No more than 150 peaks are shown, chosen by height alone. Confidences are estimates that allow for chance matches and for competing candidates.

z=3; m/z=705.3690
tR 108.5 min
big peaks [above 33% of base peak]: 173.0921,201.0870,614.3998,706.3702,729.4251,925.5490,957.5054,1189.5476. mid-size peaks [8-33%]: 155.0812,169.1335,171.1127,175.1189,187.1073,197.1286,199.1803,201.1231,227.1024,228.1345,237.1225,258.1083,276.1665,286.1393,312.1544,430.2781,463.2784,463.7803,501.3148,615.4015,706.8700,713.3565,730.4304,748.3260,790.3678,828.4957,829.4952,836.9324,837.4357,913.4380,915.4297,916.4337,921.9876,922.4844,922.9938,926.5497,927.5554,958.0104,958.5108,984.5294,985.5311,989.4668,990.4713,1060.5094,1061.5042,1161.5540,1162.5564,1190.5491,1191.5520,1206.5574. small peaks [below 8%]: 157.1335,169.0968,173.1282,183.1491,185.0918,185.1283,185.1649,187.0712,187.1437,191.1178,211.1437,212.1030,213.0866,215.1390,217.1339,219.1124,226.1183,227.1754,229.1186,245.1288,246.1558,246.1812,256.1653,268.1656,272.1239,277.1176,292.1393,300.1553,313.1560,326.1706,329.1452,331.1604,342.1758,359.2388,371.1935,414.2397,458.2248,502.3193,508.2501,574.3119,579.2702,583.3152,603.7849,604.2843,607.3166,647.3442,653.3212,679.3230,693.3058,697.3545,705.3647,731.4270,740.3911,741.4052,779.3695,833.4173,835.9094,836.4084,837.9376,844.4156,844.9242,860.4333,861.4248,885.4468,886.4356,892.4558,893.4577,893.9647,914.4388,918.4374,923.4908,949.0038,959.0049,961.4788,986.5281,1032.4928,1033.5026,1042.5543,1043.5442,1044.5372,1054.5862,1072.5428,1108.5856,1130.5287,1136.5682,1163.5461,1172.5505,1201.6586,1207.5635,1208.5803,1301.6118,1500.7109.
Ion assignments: 175.1189 y1 +R, 246.1558 y2 +A, 359.2388 y3 +L, 430.2781 y4 +A, 501.3148 y5 +A, 614.3998 y6 +L, 729.4251 y7 +D, 828.4957 y8 +V, 925.5490 y9 +P, 463.2784 y9 2+, 1054.5862 y10 +E, 1201.6586 y11 +F, 836.9324 y15 2+, 921.9876 y17 2+ +GL, 957.5054 y18 2+ +A, 201.0870 b2 +AE, 272.1239 b3 +A, 329.1452 b4 +G, 913.4380 b9, 1060.5094 b10 +F, 1189.5476 b11 +E, 949.0038 y18-NH3 2+, 961.4788 b19-H2O 2+, 173.0921 a2, 885.4468 a9, 1161.5540 a11, 705.3647 parent 3+, 157.1335 int(LA-CO), 169.1335 int(PV-CO), 185.1283 int(LA), 197.1286 int(PV), 201.1231 int(DL-CO), 227.1024 int(EP), 228.1345 int(GLG), 229.1186 int(DL), 256.1653 int(LAA), 258.1083 int(EAG), 277.1176 int(EF), 300.1553 int(DLA), 312.1544 int(PVD), 326.1706 int(EPV), 371.1935 int(EAGL), 313.1560 int(PVD) 13C, 463.7803 y9 2+ 13C, 502.3193 y5 13C, 615.4015 y6 13C, 730.4304 y7 13C, 731.4270 y7 13C2, 829.4952 y8 13C, 837.4357 y15 2+ 13C, 837.9376 y15 2+ 13C2, 914.4388 b9 13C, 922.4844 y17 2+ 13C, 922.9938 y17 2+ 13C2, 923.4908 y17 2+ 13C3, 926.5497 y9 13C, 927.5554 y9 13C2, 958.0104 y18 2+ 13C, 958.5108 y18 2+ 13C2, 959.0049 y18 2+ 13C3, 1061.5042 b10 13C, 1162.5564 a11 13C, 1190.5491 b11 13C, 1191.5520 b11 13C2
Peptide call: AEAGLGREEFEPVDLAALAR
Certainty: 0.99
Modifications: none
Error: +2.3 ppm
Explained intensity: 58%
Backbone bonds with an ion: 15 of 19
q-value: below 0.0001
Looks chimeric with: GLDVPSVSHVFNFDVPGHPEDYVHR (4+), giving 171.1127 b2, 286.1393 b3, 574.3119 y4, 892.4558 b9, 915.4297 y7, 1206.5574 y10

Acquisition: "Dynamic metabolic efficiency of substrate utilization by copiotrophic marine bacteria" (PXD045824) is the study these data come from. Organisms in this study: Alteromonas macleodii and Ruegeria pomeroyi DSS-3. Protease used: trypsin. These spectra were measured on Orbitrap Fusion.